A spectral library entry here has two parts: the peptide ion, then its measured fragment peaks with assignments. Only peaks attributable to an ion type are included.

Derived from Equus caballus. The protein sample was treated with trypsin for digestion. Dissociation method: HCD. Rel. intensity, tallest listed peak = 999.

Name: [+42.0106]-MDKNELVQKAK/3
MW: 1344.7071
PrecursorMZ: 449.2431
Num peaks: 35
146.063 920 a1
147.113 531 y1
174.058 570 b1
200.139 335 y2-H2O
201.124 198 y2-NH3
209.092 305 b3++
218.150 818 y2
228.134 627 VQ internal
244.093 415 NE internal
244.129 713 DK internal
257.161 240 QK internal
328.197 292 QKA internal
328.235 175 y3-H2O
339.167 114 NEL-H2O internal
346.245 673 y3
354.177 106 KNE-H2O internal
356.230 137 VQK internal
357.176 319 NEL internal
358.174 269 DKN internal
372.188 105 KNE internal
417.182 160 b3
427.267 352 VQKA internal
456.295 534 y4-H2O
457.278 999 y4-NH3
474.304 607 y4
487.214 364 DKNE internal
513.211 430 b4-H2O
531.225 304 b4
573.372 870 y5
632.271 168 a5
642.257 132 b5-H2O
643.240 267 b5-NH3
660.265 909 b5
686.461 176 y6
929.542 197 y8
Reliability: high, 99%

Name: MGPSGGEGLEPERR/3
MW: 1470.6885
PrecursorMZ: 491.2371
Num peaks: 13
175.119 706 y1
189.070 150 b2
202.082 115 SGG internal
224.103 91 GPS-H2O internal
242.114 102 GPS internal
279.161 186 y4++
331.220 179 y2
540.285 169 y4-NH3
550.280 390 y10++
557.311 107 y4
584.794 103 y11-H2O++
593.796 999 y11++
670.831 340 y13++
Reliability: high, 99%